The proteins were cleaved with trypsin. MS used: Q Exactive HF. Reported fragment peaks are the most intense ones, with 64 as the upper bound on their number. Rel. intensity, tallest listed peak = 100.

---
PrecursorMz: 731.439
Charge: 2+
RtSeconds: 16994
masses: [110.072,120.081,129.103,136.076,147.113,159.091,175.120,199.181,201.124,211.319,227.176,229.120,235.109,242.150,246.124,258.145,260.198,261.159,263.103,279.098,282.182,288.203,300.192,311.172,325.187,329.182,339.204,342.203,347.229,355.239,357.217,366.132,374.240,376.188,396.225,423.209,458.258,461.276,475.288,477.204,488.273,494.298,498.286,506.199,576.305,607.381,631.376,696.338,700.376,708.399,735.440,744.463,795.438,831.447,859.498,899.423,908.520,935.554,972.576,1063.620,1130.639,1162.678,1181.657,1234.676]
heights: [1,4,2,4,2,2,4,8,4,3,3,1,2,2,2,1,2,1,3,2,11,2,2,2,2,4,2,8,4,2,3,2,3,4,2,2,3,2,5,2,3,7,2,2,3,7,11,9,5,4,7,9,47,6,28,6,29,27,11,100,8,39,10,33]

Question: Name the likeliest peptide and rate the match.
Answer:
- LSVVGASLQLFSLK, secure

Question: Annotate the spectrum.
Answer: [(1063.620, "y(10)"), (1162.678, "y(11)"), (935.554, "y(8)"), (282.182, "b(3)-H2O"), (631.376, "y(12)++"), (735.440, "y(6)"), (494.298, "y(4)"), (607.381, "y(5)"), (120.081, "Imm-F"), (347.229, "y(3)"), (329.182, "SLQ internal"), (201.124, "b(2)"), (300.192, "b(3)"), (129.103, "y(1)-H2O"), (147.113, "y(1)"), (461.276, "LFSL internal"), (242.150, "LQ internal"), (235.109, "FS internal"), (260.198, "y(2)"), (311.172, "SLQ-H2O internal"), (261.159, "LF internal")]

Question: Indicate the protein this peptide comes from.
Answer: Uncharacterized protein (BN1205_080810, A0A125YTG1, Toxoplasma gondii), residues 402 to 415.

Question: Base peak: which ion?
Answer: m/z 1063.620 corresponds to y(10), i.e. the last 10 residues (GASLQLFSLK), charge 1+.